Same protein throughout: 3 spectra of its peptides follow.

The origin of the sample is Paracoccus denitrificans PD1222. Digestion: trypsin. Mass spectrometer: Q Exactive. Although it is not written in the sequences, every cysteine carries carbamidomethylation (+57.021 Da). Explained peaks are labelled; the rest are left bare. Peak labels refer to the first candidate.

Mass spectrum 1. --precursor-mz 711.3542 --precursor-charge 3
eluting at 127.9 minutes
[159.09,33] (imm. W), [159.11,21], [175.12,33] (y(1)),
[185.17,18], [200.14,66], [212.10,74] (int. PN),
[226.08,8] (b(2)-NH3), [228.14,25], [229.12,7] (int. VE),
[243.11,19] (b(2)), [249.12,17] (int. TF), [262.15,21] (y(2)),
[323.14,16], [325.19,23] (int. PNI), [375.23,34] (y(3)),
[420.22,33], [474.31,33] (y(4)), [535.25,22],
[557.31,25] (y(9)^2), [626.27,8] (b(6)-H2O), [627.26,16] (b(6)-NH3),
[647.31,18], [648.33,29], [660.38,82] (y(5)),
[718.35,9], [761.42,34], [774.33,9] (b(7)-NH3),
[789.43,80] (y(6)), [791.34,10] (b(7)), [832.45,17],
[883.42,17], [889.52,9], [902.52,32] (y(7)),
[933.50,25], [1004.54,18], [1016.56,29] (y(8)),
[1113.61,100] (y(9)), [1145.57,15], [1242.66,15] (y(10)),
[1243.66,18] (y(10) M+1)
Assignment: NQGGWTFVEPNIEWVLSR (99%)
Probable second peptide in the scan: NIEEGGSLTIIATALIDTGSR, charge 3, m/z 711.05; its peaks: 228.14: b(2), 420.22: y(4), 535.25: y(5), 648.33: y(6), 761.42: y(7), 832.45: y(8), 933.50: y(9), 1004.54: y(10)

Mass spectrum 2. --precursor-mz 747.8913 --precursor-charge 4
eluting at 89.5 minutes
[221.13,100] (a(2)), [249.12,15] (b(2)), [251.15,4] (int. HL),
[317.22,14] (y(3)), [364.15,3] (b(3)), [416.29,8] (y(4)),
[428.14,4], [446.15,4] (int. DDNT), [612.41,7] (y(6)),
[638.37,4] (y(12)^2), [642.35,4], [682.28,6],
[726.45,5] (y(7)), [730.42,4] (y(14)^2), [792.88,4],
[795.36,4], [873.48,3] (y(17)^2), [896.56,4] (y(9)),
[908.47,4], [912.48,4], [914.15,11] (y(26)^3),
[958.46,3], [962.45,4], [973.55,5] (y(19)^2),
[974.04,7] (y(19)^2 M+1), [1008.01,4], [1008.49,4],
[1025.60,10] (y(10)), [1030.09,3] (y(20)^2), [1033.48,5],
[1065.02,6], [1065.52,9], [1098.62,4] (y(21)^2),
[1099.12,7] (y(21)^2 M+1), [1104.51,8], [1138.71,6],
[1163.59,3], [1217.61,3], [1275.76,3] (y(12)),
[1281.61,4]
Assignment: TFDDNTVHLSLTANPSHLEAVNPVVLGK (99%)

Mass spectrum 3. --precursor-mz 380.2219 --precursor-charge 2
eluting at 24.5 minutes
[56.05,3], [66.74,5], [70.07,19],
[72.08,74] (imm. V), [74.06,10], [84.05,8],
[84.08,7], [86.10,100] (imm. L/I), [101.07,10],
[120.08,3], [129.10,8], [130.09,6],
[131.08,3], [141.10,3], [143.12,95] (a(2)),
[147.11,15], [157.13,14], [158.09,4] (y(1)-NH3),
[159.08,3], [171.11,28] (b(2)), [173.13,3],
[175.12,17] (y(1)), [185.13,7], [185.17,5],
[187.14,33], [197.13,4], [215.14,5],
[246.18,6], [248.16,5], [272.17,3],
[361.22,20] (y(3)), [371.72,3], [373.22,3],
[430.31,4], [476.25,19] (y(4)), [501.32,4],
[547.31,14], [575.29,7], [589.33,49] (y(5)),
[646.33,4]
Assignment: AVLDSVR (95%)

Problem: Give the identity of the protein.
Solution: 2-oxoglutarate dehydrogenase E1 component (Pden_0555, A1AZH3).

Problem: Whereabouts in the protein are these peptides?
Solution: AVLDSVR (120-126), TFDDNTVHLSLTANPSHLEAVNPVVLGK (345-372), NQGGWTFVEPNIEWVLSR (928-945).

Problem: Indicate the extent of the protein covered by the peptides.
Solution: 5% coverage, from 53 of 988 residues.